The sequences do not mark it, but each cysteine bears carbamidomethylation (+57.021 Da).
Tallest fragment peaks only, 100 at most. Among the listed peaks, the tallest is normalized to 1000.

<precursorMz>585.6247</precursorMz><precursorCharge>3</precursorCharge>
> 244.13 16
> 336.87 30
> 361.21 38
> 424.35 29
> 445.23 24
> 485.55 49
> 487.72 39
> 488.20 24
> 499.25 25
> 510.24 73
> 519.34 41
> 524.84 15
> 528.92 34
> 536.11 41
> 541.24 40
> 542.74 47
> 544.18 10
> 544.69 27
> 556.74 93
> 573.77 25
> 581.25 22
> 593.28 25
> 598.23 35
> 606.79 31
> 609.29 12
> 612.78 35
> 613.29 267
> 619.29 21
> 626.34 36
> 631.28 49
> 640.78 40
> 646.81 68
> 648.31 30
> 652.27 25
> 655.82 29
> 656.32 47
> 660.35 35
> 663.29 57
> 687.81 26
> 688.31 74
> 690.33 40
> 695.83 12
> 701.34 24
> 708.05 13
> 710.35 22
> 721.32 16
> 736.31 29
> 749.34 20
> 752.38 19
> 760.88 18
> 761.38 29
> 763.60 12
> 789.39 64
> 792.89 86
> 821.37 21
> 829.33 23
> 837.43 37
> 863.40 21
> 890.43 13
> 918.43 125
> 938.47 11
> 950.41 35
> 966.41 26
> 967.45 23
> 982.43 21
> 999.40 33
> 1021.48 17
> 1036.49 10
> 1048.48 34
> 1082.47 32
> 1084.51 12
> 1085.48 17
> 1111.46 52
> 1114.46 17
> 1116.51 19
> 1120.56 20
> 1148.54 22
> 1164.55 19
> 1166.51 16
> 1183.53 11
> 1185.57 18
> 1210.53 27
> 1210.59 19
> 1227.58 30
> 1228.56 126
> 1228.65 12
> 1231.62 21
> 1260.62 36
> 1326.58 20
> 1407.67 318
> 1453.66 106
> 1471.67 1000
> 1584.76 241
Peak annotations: 361.21 y3+, 619.29 y5+, 487.72 y8++, 1227.58 y10+, 687.81 y11++, 1471.67 y12+, 1584.76 y13+, 792.89 y13++, 528.92 y13+++, 244.13 y2-H2O+, 655.82 y11-CH4SO++, 1407.67 y12-CH4SO+, 1453.66 y12-H2O+, 760.88 y13-CH4SO++, 609.29 int(PRPEE), 761.38 y13-CH4SO++ 13C
Ranked matches:
- GLLPM(+15.99)PRPEEEEVDK (0.98)
Modified residues: oxidation on M5; Elemental formula: C75H123N19O27S; Monoisotopic mass: 1753.8557 Da; Precursor error: -1.9 ppm; Intensity explained: 43%; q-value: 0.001; Source protein: Cystein proteinase inhibitor protein salarin (salarin, Q70SU8); Position in protein: 97-111; Stretches of unproven order: G1-L2, P6-R7, P8-E10, V13-K15

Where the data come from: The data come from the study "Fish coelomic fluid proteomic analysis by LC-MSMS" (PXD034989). The proteins had been digested by trypsin. Source instrument: timsTOF Pro.